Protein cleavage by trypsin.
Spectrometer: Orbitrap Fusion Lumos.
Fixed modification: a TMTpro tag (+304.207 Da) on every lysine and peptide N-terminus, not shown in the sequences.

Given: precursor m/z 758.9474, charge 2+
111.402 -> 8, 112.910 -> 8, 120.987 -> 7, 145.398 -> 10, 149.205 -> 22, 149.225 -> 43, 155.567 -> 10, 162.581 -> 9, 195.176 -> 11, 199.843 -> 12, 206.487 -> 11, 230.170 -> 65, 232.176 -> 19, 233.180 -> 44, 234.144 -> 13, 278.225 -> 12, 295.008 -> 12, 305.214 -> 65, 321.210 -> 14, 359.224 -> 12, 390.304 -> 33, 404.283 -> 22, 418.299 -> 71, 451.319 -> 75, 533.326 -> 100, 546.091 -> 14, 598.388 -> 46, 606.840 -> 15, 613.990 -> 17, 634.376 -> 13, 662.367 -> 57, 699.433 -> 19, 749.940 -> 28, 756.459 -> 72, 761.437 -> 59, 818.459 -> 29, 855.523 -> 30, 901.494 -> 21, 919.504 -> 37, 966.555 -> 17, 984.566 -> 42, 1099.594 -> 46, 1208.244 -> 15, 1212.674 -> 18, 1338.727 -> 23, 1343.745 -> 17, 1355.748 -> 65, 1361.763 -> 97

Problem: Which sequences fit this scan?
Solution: IDEVGTFK
Match confidence: 99%

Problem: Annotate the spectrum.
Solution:
cleaved tag: 305.214
a1: 390.304
b1: 418.299
y1: 451.319
b2: 533.326
y2: 598.388
a3: 634.376
b3: 662.367
y3: 699.433
parent-H2O++: 749.940
y4: 756.459
b4: 761.437
b5: 818.459
y5: 855.523
b6-H2O: 901.494
b6: 919.504
y6-H2O: 966.555
y6: 984.566
y7: 1099.594

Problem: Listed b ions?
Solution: b1, b2, b3, b4, b5 and b6.

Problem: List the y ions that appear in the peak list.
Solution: y1, y2, y3, y4, y5, y6 and y7.